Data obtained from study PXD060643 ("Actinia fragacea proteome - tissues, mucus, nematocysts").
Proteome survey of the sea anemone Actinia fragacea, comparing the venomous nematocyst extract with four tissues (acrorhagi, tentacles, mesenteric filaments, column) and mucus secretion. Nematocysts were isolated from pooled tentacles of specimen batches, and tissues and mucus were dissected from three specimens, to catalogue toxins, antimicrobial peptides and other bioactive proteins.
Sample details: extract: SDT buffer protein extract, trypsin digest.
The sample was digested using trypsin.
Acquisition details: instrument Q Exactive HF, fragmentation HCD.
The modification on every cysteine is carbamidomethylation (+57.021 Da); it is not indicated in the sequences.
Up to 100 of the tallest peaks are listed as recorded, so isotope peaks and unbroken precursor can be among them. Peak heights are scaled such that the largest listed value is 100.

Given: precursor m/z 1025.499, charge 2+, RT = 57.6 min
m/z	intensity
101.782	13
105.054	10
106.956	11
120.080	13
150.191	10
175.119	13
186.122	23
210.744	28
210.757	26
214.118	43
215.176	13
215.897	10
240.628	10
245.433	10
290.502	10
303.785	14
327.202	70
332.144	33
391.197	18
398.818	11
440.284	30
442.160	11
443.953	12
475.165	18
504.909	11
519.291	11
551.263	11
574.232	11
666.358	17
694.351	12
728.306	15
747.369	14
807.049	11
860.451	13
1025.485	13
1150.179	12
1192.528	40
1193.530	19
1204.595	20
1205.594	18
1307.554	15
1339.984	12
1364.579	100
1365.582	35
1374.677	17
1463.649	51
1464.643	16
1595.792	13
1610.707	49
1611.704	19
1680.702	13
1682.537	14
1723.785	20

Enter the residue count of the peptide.
19 residues in total.

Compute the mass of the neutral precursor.
Subtract 1.00728 from the m/z and multiply the result by 2: 2048.983 Da.

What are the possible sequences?
* NVILFVGDGCDINTNTAAR (secure, 99%)

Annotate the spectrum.
120.080 -> imm F | 175.119 -> y1 | 186.122 -> a2 | 214.118 -> b2 | 327.202 -> b3 | 440.284 -> b4 | 747.369 -> y7 | 860.451 -> y8 | 1192.528 -> y11 | 1193.530 -> y11 isotope | 1307.554 -> y12 | 1364.579 -> y13 | 1365.582 -> y13 isotope | 1463.649 -> y14 | 1464.643 -> y14 isotope | 1610.707 -> y15 | 1611.704 -> y15 isotope | 1723.785 -> y16